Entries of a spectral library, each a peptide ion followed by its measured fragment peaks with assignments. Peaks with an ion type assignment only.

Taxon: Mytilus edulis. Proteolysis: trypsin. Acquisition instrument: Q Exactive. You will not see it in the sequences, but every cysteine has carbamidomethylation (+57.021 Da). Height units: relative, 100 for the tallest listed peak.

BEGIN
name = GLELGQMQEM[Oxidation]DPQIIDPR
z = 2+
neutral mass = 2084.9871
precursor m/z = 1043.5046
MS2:
272.171 / 100 "y2"
838.476 / 29 "y7"
175.118 / 8 "y1"
171.113 / 8 "b2"
300.154 / 7 "b3"
387.196 / 4 "y3"
1357.630 / 3 "y11"
1229.574 / 3 "y10"
953.513 / 3 "y8"
1100.546 / 3 "y9"
255.144 / 2 "y2-NH3"
299.170 / 2 "int(LGQ)"
158.092 / 2 "y1-NH3"
END
Posterior probability: 99%

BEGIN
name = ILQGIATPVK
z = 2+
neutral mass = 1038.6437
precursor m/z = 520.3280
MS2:
86.096 / 100 "immonium L/I"
199.179 / 30 "a2"
343.232 / 29 "y3"
685.419 / 19 "y7"
129.102 / 19 "y1-H2O"
84.081 / 17 "immonium K-NH3"
147.112 / 16 "y1"
796.453 / 14 "y8-NH3"
813.479 / 13 "y8"
101.071 / 13 "immonium Q"
84.044 / 12 "immonium Q-NH3"
72.081 / 11 "immonium V"
398.237 / 9 "y8-H2O 2+"
227.174 / 8 "b2"
515.317 / 8 "y5"
130.086 / 7 "y1-NH3"
444.278 / 7 "y4"
242.148 / 7 "int(LQ)"
197.128 / 5 "int(PV)"
74.060 / 4 "immonium T"
299.170 / 3 "int(LQG)"
795.463 / 3 "y8-H2O"
169.133 / 3 "int(PV-CO)"
171.112 / 3 "int(GI)"
926.561 / 3 "y9"
628.400 / 2 "y6"
END
Posterior probability: 99%

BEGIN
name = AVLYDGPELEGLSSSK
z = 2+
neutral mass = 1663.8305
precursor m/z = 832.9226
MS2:
1103.557 / 100 "y11"
1218.583 / 82 "y12"
171.112 / 76 "b2"
578.312 / 73 "y6"
1046.536 / 65 "y10"
136.075 / 56 "immonium Y"
707.357 / 52 "y7"
249.159 / 46 "int(LY-CO)"
143.117 / 46 "a2"
1381.635 / 43 "y13"
408.207 / 41 "y4"
129.102 / 34 "y1-H2O"
284.196 / 30 "b3"
147.112 / 26 "y1"
820.440 / 25 "y8"
243.132 / 14 "int(EL)"
277.153 / 13 "int(LY)"
392.180 / 12 "int(LYD)"
284.122 / 12 "int(GPE)"
215.138 / 11 "int(EL-CO)"
155.081 / 10 "int(GP)"
227.102 / 9 "int(PE)"
824.410 / 8 "precursor-NH3 2+"
199.107 / 8 "int(PE-CO)"
1200.580 / 8 "y12-H2O"
130.086 / 8 "y1-NH3"
END
Posterior probability: 99%

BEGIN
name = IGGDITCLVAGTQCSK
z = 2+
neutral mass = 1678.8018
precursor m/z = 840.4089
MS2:
751.336 / 100 "y7"
850.403 / 66 "y8"
680.301 / 62 "y6"
1224.571 / 59 "y11"
343.160 / 54 "b4"
1123.520 / 50 "y10"
394.174 / 34 "y3"
963.495 / 30 "y9"
315.165 / 21 "a4"
428.250 / 21 "a5"
129.102 / 20 "y1-H2O"
717.321 / 16 "b7"
505.207 / 16 "y4-NH3"
171.112 / 14 "b2"
230.076 / 14 "int(GGD)"
147.112 / 12 "y1"
522.232 / 12 "y4"
130.086 / 12 "y1-NH3"
699.308 / 12 "b7-H2O"
201.123 / 12 "int(DI-CO)"
228.133 / 7 "b3"
623.276 / 6 "y5"
375.167 / 6 "int(ITC)"
733.325 / 5 "y7-H2O"
215.138 / 5 "int(IT)"
262.084 / 5 "int(TC)"
456.245 / 4 "b5"
200.139 / 4 "a3"
187.143 / 4 "int(IT-CO)"
229.117 / 4 "int(DI)"
557.289 / 4 "b6"
234.143 / 3 "y2"
377.148 / 3 "y3-NH3"
357.158 / 3 "int(ITC-H2O)"
END
Posterior probability: 99%

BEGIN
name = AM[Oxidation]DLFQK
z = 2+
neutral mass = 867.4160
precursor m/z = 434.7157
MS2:
86.097 / 100 "immonium L/I"
129.102 / 42 "y1-H2O"
84.081 / 33 "immonium K-NH3"
147.112 / 30 "y1"
120.081 / 20 "immonium F"
130.086 / 20 "y1-NH3"
88.039 / 12 "immonium D"
84.045 / 12 "immonium Q-NH3"
258.144 / 10 "y2-NH3"
101.071 / 8 "immonium Q"
422.237 / 8 "y3"
155.081 / 7 "b2-CH4SO"
650.350 / 7 "y5"
334.105 / 5 "b3"
275.170 / 4 "y2"
402.715 / 4 "precursor-CH4SO 2+"
219.080 / 4 "b2"
104.053 / 3 "immonium M"
257.159 / 3 "y2-H2O"
535.325 / 3 "y4"
END
Posterior probability: 99%